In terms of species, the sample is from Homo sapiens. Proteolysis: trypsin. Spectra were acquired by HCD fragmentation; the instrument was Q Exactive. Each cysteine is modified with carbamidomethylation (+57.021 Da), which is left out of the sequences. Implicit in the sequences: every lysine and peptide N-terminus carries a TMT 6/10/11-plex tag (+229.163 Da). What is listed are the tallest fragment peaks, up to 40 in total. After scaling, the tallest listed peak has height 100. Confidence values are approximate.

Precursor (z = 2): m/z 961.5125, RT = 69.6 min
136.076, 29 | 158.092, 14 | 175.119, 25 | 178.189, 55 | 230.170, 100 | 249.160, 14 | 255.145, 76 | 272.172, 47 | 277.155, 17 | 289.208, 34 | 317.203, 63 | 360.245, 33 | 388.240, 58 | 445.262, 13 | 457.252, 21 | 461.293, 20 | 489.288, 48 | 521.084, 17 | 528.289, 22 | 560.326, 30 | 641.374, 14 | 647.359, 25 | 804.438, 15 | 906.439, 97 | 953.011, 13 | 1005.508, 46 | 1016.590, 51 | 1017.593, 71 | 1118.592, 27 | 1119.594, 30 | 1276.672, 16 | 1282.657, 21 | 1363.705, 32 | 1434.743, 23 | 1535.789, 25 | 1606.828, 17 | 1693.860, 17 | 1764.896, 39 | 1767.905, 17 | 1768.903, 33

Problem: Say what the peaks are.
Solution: 230.170 is intact tag, 906.439 is b8, 255.145 is y2-NH3, 317.203 is b1, 388.240 is b2, 1016.590 is y9, 489.288 is b3, 272.172 is y2, 1005.508 is b9, 289.208 is a1, 360.245 is a2, 1119.594 is b10 13C, 560.326 is b4, 136.076 is Imm-Y, 1118.592 is b10, 647.359 is b5, 175.119 is y1, 528.289 is y5, 457.252 is y4, 461.293 is a3, 277.155 is int LY, 804.438 is y7, 158.092 is y1-NH3, 249.160 is int LY-CO, 641.374 is y6

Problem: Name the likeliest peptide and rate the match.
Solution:
1) SATASSGDVLYIAGQPR (prob. 99%)

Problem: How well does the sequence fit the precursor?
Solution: m/z (calc) = 961.5127; error = -0.2 ppm.